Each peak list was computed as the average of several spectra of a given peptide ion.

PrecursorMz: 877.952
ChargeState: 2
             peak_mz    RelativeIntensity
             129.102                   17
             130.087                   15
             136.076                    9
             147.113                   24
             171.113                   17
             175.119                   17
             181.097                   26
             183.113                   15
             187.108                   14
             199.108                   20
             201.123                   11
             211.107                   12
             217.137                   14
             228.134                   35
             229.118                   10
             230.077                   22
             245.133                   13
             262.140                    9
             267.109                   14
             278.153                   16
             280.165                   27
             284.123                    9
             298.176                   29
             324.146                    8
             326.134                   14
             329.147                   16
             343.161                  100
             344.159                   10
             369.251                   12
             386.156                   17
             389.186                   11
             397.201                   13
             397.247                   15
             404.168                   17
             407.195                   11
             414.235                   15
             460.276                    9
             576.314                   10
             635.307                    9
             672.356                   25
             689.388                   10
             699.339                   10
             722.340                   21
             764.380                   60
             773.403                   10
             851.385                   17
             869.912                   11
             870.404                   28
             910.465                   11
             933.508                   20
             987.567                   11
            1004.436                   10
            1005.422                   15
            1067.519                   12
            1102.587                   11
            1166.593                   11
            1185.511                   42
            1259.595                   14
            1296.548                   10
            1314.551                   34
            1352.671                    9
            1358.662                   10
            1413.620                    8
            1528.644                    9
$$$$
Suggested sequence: PTVVVDYAHTPDALEK 0.99
PTMs: none
Molecular formula: C79H123N19O26
Calculated monoisotopic mass: 1753.8887 Da
Intensity explained: 27%
Backbone bonds with an ion: 9 of 15
Species: Escherichia coli
Stretches of unproven order: P1-T2, D6-A8, P11-D12, A13-E15
Assignments: y1 (147.113), y4 (460.276), y6 (672.356), y7 (773.403), y8 (910.465), y11 (1259.595), y12 (1358.662), b2 (199.108), b3 (298.176), b4 (397.247), y1-18 (129.102), y1-17 (130.087), b2-18 (181.097), b3-18 (280.165), a2 (171.113), a4 (369.251), int PDA (284.123), imm(Y) (136.076)

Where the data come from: Sample source (organism): Escherichia coli. Dissociation method: HCD.